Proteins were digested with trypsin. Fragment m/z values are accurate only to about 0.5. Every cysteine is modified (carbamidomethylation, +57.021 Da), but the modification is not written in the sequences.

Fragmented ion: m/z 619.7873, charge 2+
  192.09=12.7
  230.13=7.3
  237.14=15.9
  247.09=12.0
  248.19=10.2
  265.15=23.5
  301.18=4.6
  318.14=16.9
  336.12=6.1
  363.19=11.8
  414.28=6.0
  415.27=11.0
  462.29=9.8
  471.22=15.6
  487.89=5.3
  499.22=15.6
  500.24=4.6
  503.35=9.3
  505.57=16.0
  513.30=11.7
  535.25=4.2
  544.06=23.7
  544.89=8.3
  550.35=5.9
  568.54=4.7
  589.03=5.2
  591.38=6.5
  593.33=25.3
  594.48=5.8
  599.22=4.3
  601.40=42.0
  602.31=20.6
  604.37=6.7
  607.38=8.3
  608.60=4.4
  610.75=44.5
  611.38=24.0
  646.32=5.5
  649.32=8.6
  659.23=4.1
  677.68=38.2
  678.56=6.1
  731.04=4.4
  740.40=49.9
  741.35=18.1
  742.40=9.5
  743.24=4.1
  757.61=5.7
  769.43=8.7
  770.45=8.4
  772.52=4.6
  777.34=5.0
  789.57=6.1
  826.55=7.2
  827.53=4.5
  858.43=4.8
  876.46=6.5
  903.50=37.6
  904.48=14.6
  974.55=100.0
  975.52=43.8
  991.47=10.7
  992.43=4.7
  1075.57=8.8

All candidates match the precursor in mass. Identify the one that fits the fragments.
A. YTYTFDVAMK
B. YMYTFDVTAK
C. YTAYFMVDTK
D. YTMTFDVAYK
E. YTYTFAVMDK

Option C, YTAYFMVDTK.

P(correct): 0.99
Fragment assignments: y2-H2O = 230.13; a2 = 237.14; b2-H2O = 247.09; y2 = 248.19; b2 = 265.15; b3-H2O = 318.14; b3 = 336.12; y3 = 363.19; y4 = 462.29; a4 = 471.22; y8(2+) = 487.89; b4 = 499.22; b4 13C = 500.24; y5 = 593.33; y5 13C = 594.48; precursor-H2O(2+) = 610.75; b5 = 646.32; y6 = 740.40; y6 13C = 741.35; b6 = 777.34; b7-H2O = 858.43; b7 = 876.46; y7 = 903.50; y7 13C = 904.48; y8 = 974.55; y8 13C = 975.52; b8 = 991.47; b8 13C = 992.43; y9 = 1075.57